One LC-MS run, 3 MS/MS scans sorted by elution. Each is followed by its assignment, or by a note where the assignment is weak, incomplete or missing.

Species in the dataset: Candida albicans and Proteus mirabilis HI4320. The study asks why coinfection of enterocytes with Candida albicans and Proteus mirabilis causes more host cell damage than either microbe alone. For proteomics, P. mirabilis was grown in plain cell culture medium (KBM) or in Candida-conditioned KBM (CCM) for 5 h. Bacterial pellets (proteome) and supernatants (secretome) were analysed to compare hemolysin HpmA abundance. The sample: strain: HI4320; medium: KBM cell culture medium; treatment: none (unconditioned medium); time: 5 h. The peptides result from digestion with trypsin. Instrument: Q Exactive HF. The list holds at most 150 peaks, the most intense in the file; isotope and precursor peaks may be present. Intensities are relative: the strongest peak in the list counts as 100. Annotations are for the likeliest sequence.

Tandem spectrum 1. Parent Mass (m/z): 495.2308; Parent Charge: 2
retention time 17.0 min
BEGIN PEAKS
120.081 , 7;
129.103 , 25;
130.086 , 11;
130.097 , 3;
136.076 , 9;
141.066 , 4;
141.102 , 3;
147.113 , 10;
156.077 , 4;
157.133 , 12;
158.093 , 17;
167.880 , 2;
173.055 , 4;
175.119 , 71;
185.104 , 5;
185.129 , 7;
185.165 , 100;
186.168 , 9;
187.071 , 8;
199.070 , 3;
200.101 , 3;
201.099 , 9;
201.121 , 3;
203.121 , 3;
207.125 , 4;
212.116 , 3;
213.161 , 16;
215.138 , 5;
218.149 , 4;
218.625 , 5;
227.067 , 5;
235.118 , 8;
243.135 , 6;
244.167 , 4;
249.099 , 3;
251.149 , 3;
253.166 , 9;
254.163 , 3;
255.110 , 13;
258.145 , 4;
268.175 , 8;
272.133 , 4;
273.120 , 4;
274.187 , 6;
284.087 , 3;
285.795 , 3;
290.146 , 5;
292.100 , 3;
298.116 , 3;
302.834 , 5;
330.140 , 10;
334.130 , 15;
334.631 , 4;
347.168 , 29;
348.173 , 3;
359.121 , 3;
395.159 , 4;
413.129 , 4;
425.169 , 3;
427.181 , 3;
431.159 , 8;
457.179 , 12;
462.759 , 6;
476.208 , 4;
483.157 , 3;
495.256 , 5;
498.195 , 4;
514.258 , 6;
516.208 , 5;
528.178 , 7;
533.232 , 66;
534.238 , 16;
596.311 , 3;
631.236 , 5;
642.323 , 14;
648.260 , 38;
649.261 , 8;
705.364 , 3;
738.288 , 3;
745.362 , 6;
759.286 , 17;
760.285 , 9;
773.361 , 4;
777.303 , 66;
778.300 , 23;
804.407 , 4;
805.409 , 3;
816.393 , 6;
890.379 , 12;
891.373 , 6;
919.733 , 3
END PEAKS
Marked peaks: no assignments
Proposed peptide: no confident match

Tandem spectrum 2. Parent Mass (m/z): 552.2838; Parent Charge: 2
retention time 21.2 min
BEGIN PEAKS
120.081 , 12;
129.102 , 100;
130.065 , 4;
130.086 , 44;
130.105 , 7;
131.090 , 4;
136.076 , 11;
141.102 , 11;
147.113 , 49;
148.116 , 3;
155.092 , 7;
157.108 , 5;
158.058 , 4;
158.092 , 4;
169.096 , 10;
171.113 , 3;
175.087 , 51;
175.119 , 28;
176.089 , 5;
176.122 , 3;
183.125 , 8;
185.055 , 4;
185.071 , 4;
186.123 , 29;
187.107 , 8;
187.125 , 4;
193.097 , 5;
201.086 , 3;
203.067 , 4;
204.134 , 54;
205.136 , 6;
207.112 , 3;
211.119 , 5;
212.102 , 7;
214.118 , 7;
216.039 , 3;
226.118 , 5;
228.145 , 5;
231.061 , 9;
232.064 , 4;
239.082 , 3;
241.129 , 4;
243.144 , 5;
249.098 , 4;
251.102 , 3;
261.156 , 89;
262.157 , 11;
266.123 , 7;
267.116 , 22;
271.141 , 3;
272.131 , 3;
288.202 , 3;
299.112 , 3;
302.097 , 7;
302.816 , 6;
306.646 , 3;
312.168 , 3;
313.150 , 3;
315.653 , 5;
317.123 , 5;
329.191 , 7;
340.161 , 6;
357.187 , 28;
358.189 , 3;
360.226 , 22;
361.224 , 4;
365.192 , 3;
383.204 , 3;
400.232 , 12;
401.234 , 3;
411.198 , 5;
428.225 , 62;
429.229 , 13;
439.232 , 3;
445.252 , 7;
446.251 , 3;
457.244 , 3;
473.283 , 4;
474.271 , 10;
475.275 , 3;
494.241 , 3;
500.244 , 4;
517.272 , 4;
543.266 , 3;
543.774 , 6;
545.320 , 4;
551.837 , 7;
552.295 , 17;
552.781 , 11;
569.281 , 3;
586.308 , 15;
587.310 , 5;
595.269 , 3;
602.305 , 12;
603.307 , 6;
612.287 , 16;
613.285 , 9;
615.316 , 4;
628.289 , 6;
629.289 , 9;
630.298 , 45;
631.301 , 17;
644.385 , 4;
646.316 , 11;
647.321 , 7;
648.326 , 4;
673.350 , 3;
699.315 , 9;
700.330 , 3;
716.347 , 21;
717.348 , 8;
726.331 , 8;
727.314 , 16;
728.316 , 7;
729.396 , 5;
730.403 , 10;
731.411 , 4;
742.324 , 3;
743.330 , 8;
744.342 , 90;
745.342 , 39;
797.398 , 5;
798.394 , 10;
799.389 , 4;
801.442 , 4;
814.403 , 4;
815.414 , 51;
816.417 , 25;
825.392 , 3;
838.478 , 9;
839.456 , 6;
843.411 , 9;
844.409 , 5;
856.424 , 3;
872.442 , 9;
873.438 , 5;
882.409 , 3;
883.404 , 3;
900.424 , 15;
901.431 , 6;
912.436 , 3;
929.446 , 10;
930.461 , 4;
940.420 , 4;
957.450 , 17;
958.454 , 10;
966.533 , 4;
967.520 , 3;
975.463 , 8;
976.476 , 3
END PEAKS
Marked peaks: no assignments
Proposed peptide: unknown

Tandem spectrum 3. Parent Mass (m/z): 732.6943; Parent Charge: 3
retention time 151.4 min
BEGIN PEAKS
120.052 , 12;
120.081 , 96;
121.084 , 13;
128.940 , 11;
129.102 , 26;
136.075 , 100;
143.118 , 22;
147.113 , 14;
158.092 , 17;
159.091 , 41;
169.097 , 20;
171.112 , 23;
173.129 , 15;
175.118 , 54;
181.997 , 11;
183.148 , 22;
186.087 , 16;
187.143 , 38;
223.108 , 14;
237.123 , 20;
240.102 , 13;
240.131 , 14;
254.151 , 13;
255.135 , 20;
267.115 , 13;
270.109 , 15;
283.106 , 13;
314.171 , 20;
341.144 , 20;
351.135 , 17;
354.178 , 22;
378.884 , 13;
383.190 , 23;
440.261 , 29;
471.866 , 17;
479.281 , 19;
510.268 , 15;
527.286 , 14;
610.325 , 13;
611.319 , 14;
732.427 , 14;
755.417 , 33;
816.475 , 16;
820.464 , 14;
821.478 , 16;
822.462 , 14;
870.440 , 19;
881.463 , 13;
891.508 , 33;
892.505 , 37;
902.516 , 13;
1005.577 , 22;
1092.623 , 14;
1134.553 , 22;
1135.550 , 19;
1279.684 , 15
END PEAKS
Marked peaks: no assignments
Proposed peptide: none found